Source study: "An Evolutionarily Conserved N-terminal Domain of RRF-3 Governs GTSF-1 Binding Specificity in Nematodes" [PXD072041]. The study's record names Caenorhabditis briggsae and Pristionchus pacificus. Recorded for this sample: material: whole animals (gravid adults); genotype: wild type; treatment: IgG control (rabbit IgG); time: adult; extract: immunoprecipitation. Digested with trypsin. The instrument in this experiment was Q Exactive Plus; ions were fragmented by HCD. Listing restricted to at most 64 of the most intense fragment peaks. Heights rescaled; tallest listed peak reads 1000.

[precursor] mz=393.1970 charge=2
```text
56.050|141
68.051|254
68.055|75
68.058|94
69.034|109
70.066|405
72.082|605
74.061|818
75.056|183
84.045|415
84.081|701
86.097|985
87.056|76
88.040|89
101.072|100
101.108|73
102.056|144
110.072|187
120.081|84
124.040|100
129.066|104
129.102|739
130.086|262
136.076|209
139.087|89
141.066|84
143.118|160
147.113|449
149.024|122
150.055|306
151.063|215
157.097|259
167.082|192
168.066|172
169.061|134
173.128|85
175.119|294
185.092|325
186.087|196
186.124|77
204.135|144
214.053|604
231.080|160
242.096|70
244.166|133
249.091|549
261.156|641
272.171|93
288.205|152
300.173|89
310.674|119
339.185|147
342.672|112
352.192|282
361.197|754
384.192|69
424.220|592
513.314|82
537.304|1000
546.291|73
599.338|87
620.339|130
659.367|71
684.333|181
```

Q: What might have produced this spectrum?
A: TM(ox)IYGGK (0.99)

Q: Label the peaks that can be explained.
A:
y1: 147.113
y2: 204.135
y3: 261.156
y4: 424.220
y5: 537.304
y6: 684.333
y6++: 342.672
b2: 249.091
y1-H2O: 129.102
y1-NH3: 130.086
y2-H2O: 186.124
y6-CH4SO: 620.339
y6-CH4SO++: 310.674
b2-CH4SO: 185.092
b2-H2O: 231.080
a1: 74.061
prec-CH4SO++: 361.197
prec-H2O++: 384.192
K-NH3 immonium: 84.081
L/I immonium: 86.097
K immonium: 101.108
Y immonium: 136.076